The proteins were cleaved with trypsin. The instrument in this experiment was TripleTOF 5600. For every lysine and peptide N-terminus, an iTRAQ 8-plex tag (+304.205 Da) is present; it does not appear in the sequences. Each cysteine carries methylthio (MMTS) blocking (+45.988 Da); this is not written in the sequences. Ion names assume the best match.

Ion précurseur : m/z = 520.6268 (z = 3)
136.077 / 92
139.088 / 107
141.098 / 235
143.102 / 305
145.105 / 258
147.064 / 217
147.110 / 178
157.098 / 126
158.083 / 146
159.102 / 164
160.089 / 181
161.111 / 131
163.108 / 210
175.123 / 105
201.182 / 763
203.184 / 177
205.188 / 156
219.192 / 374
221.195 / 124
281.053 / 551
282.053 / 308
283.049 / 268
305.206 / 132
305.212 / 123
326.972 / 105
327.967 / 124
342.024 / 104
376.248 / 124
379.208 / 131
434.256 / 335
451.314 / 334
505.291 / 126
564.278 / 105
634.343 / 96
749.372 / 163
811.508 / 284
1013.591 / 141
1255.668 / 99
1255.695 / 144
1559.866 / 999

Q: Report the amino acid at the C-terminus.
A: K, lysine.

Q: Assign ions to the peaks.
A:
| m/z | ion |
|---|---|
| 451.314 | y1 |
| 811.508 | y4 |
| 434.256 | b1 |
| 505.291 | b2 |
| 634.343 | b3 |
| 749.372 | b4 |
| 1559.866 | p |
| 305.212 | cleaved tag |

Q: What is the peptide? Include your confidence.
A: {"EAEDGFRK": "98%"}